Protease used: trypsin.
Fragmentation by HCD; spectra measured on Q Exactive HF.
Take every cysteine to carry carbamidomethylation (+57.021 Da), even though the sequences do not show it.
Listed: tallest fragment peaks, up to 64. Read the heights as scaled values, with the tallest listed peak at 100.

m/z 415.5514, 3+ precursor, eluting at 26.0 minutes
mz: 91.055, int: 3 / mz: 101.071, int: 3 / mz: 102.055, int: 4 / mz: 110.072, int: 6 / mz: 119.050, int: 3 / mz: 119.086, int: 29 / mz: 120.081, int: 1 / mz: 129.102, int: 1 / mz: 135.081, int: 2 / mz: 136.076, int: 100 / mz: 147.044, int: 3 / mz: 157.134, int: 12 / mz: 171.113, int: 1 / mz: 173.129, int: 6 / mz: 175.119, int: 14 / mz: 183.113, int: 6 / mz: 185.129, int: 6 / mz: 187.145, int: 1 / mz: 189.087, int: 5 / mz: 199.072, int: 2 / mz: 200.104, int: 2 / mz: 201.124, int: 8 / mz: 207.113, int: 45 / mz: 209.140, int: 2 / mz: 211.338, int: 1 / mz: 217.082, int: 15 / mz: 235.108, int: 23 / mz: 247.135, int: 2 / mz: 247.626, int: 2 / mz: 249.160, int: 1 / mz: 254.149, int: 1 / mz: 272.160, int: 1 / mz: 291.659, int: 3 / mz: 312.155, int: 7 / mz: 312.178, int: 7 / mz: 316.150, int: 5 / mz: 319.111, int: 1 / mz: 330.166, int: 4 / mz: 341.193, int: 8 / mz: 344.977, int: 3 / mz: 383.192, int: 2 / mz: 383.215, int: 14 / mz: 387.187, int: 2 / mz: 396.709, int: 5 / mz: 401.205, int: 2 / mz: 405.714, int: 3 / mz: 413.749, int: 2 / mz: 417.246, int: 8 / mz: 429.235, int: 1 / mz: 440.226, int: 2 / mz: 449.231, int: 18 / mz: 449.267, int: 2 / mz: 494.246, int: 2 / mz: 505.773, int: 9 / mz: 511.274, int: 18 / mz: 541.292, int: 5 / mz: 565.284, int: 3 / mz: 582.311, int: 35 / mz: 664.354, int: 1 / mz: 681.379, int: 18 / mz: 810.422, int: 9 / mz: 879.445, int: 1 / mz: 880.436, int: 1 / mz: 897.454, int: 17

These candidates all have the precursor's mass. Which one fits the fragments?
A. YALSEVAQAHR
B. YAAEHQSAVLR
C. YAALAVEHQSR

Final answer: A, YALSEVAQAHR.

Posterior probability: 0.99
Marked peaks: y1 175.12, y2 312.18, y3 383.22, y4 511.27, y5 582.31, y5++ 291.66, y6 681.38, y6++ 341.19, y7 810.42, y7++ 405.71, y8 897.45, y8++ 449.23, y9++ 505.77, y10++ 541.29, b2 235.11, y4-NH3 494.25, y4-NH3++ 247.63, y5-NH3 565.28, y6-NH3 664.35, y7-H2O++ 396.71, y8-H2O 879.45, y8-NH3 880.44, y8-H2O++ 440.23, a2 207.11, int AL-CO 157.13, int VA 171.11, int LS-CO 173.13, int LS-H2O 183.11, int AL 185.13, int SE-CO 189.09, int SE-H2O 199.07, int AQ 200.10, int LS 201.12, int SE 217.08, int ALS-H2O 254.15, int ALS 272.16, int LSE-H2O 312.16, int SEV 316.15, int LSE 330.17, int SEVA 387.19, int ALSE 401.21, int LSEV 429.24, imm(Q) 101.07, imm(E) 102.06, imm(H) 110.07, imm(Y) 136.08